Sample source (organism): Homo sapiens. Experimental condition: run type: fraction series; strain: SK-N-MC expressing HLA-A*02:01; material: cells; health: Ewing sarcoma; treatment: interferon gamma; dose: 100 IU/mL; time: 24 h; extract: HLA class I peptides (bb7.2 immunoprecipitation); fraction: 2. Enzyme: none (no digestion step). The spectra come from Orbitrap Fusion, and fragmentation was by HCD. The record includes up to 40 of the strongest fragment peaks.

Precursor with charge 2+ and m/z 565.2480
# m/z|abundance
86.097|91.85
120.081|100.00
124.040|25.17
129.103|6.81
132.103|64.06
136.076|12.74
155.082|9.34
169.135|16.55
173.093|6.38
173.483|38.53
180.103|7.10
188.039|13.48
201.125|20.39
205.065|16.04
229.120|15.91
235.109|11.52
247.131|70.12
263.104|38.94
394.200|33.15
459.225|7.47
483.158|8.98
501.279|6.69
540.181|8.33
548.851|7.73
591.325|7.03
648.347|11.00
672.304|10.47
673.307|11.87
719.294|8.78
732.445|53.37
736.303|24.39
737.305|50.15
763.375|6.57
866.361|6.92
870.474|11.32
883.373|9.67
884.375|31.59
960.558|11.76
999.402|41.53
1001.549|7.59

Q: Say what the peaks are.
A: y1+ (132.10), y2+ (247.13), y3+ (394.20), b2+ (205.07), b4+ (483.16), b5+ (540.18), b7+ (736.30), b8+ (883.37), y2-H2O+ (229.12), b7-CH4SO+ (672.30), GP internal (155.08), FD-CO internal (235.11), FD internal (263.10), PVFD internal (459.23), imm. L/I (86.10), imm. F (120.08), imm. Y (136.08)

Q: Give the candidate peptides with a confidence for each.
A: GM[+15.9949]YDGPVFDL, almost certain